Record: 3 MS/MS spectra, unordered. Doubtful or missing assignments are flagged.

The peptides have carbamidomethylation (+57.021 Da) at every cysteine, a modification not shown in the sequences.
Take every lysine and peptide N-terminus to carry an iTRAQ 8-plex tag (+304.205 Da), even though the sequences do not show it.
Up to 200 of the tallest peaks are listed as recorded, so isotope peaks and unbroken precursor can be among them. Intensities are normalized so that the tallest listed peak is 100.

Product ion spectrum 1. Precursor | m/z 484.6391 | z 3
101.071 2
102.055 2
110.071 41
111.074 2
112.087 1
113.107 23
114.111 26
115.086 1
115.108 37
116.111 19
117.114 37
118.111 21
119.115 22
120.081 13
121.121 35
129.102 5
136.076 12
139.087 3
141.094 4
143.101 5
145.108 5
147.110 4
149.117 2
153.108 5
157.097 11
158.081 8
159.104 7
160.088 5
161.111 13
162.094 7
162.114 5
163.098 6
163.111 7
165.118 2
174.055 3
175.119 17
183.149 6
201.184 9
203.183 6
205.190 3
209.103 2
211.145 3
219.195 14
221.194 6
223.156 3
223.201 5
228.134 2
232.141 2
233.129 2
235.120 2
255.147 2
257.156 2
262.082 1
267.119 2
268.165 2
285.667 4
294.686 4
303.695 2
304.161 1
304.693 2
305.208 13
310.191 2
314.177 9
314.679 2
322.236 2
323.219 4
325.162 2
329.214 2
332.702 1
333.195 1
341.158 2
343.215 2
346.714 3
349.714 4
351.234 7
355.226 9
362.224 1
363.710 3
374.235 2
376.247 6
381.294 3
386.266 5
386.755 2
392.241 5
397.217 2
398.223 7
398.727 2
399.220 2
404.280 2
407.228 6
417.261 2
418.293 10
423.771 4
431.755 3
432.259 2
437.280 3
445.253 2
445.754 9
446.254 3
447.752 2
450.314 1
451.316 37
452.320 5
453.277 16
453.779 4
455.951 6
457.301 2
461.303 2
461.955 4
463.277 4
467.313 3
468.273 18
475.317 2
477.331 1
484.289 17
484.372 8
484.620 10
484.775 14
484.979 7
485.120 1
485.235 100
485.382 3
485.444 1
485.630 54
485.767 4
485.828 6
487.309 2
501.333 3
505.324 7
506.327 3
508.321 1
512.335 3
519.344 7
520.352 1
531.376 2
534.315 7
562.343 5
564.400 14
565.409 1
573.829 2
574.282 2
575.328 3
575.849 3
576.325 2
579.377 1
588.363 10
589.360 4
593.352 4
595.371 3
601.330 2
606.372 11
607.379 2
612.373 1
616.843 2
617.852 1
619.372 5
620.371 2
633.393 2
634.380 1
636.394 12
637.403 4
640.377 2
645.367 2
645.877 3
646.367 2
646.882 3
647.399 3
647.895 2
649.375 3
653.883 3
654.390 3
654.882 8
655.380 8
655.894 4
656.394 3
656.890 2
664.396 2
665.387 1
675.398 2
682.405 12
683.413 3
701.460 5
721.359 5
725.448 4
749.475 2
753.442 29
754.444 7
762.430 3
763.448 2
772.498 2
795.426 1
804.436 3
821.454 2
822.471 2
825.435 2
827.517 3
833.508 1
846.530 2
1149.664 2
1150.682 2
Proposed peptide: SLTPLGQK (prob. 40%)
Ion assignments:
451.316,y1
115.108,tag reporter
117.114,tag reporter
121.121,tag reporter
114.111,tag reporter
113.107,tag reporter
119.115,tag reporter
118.111,tag reporter
116.111,tag reporter
305.208,tag ion
636.394,y3
606.372,b3
588.363,b3-H2O
505.324,b2
562.343,y2-NH3
392.241,b1
619.372,y3-NH3
452.320,y1 M+1
423.771,y5^2
637.403,y3 M+1
506.327,b2 M+1
620.371,y3-NH3 M+1
749.475,y4
607.379,b3 M+1
846.530,y5
101.071,Imm-Q
310.191,y3-NH3^2
487.309,b2-H2O
477.331,a2
579.377,y2

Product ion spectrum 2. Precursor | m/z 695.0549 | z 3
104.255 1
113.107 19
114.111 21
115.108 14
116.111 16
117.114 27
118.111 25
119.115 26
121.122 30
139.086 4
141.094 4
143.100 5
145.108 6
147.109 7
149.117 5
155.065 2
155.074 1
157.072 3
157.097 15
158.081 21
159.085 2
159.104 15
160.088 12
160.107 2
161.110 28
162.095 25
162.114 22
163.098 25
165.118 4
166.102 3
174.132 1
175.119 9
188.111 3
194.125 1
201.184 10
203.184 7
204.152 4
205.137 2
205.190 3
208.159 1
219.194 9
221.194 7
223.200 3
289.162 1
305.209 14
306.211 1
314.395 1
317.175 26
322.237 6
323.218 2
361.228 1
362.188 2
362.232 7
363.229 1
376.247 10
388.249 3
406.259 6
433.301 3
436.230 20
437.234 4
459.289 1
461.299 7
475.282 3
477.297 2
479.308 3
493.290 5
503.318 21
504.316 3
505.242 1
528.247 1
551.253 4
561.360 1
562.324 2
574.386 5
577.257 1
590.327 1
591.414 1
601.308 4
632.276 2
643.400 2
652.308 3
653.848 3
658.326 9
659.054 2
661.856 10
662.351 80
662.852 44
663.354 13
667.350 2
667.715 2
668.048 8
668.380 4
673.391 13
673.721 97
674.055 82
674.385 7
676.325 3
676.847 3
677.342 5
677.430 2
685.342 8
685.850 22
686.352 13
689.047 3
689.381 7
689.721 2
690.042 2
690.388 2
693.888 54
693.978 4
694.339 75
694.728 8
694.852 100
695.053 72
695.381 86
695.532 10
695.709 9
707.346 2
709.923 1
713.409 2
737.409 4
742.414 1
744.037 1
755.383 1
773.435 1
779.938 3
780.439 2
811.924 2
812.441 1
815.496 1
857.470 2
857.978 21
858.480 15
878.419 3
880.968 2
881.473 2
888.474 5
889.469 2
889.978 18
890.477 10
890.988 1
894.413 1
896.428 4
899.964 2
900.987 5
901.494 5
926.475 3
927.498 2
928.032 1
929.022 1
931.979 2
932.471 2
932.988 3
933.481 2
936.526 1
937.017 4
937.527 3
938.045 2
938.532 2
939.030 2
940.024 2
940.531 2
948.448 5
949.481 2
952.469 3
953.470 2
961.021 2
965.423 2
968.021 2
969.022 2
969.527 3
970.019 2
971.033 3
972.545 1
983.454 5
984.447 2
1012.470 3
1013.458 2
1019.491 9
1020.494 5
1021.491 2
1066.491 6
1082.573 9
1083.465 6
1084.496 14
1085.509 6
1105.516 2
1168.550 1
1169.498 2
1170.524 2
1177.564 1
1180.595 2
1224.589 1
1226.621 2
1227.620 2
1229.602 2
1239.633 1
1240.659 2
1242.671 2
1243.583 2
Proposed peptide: GVLSM[Oxidation]ANKGPNTNR (prob. 60%)
Ion assignments:
673.721,precursor-CH4SO^3
695.381,precursor^3 M+1
674.055,precursor-CH4SO^3 M+1
695.053,precursor^3
121.122,tag reporter
117.114,tag reporter
119.115,tag reporter
118.111,tag reporter
114.111,tag reporter
113.107,tag reporter
116.111,tag reporter
115.108,tag reporter
695.709,precursor^3 M+2
175.119,y1
658.326,y6
674.385,precursor-CH4SO^3 M+2
461.299,b2
362.232,b1
689.381,precursor-NH3^3
574.386,b3
601.308,y5
433.301,a2
689.047,precursor-H2O^3
779.938,y12-CH4SO^2
643.400,b4-H2O
780.439,y12-CH4SO^2 M+1
689.721,precursor-NH3^3 M+1
811.924,y12^2
713.409,b8^2
289.162,y2
755.383,y11^2
815.496,b6-CH4SO

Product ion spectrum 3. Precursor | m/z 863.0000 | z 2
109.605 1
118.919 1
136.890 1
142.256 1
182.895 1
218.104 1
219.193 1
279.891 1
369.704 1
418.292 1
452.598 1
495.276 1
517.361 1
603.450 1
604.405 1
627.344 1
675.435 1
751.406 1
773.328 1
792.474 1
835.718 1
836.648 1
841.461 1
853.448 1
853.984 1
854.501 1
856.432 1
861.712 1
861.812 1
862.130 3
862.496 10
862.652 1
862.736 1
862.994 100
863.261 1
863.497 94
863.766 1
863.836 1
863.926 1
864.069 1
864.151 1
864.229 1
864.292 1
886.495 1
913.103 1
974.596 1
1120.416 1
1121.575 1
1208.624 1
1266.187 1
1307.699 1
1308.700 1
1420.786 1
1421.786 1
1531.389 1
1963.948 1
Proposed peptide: LVSAALDAYIQTR (prob. 65%)
Ion assignments:
862.994,precursor^2
863.497,precursor^2 M+1
1208.624,y11
1307.699,y12
418.292,b1
751.406,y6
517.361,b2
974.596,b7
1308.700,y12 M+1
1121.575,y10
604.405,b3
853.984,precursor-H2O^2
675.435,b4

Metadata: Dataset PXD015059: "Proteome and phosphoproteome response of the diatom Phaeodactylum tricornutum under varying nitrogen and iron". The material is from Phaeodactylum tricornutum. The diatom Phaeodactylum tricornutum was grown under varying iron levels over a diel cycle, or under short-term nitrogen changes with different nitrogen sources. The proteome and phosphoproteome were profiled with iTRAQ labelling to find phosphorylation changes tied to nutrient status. Digestion protease: trypsin. MS/MS acquired on LTQ Orbitrap Velos.